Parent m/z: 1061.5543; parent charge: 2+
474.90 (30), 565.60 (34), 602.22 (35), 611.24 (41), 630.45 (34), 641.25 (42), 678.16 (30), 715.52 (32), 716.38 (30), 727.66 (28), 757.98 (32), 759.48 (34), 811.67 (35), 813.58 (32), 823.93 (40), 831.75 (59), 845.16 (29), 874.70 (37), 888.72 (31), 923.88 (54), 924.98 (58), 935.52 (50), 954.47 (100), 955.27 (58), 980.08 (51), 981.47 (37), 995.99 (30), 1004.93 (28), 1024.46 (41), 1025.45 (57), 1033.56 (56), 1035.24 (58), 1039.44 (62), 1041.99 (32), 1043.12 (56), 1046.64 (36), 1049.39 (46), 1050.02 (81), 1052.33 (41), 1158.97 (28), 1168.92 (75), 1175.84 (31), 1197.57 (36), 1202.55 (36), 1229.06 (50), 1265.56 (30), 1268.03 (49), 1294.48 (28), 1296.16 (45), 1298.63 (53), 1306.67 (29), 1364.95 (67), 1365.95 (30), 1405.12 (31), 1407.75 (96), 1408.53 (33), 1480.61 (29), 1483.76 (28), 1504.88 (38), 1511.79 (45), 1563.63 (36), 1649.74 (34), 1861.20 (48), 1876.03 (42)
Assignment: FVLIGGQPLNEPVFQYGPF
Confidence in the match: confident
Not ruled out: -
Monoisotopic mass: 2121.0935 Da; Precursor mass error: +0.3 ppm; Share of listed intensity explained: 25%; Taxon: Ceratopteris richardii; Observed mass: 2121.094 Da; Termini: one end was not made by the enzyme
Labelled peaks: 611.24 y5 | 715.52 b7 | 954.47 y8 | 955.27 y8 13C | 1052.33 precursor-H2O++ | 1197.57 y10 | 1265.56 b12 | 1364.95 b13 | 1365.95 b13 13C | 1407.75 y12 | 1483.76 a14 | 1511.79 b14 | 1649.74 y15 | 1876.03 y17

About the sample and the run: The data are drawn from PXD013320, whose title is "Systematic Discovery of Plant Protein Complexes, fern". Sample: Ceratopteris richardii. Sample conditions: run type: fraction series; material: frond extract; extract: native extract, size exclusion chromatography. Proteins were digested with trypsin. The mass spectrometer was Orbitrap Fusion. Fragment masses are of low resolution, good to about 0.5 m/z.